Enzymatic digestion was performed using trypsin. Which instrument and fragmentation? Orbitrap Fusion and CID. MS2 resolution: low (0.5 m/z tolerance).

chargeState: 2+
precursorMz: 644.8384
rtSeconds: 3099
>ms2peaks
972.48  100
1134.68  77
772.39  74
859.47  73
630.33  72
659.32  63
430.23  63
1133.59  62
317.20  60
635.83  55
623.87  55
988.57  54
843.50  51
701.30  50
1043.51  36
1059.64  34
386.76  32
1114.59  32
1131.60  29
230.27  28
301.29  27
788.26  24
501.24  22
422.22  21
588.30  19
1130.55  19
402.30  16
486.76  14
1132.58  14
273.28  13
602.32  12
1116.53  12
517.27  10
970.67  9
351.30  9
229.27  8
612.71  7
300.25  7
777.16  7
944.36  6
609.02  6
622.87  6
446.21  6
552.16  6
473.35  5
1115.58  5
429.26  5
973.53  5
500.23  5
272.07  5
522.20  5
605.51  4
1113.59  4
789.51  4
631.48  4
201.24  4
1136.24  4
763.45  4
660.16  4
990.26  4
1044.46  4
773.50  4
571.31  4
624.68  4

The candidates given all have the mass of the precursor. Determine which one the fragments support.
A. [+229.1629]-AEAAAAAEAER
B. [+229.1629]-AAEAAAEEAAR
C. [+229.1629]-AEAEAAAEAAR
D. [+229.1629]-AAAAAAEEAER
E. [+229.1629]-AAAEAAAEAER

C, peptide [+229.1629]-AEAEAAAEAAR.

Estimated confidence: 99%
Assigned peaks: a1 = 273.28, y3-NH3 = 300.25, b1 = 301.29, y3 = 317.20, a2 = 402.30, y4-NH3 = 429.26, b2 = 430.23, y4 = 446.21, a3 = 473.35, y5-NH3 = 500.23, b3 = 501.24, y5 = 517.27, y6-NH3 = 571.31, y6 = 588.30, a4 = 602.32, b4 = 630.33, b4 13C = 631.48, prec-H2O^2+ = 635.83, y7 = 659.32, y7 13C = 660.16, b5 = 701.30, b6 = 772.39, b6 13C = 773.50, y8 = 788.26, b7 = 843.50, y9 = 859.47, b8 = 972.48, b8 13C = 973.53, y10 = 988.57, b9 = 1043.51, b9 13C = 1044.46, b10 = 1114.59, b10 13C = 1115.58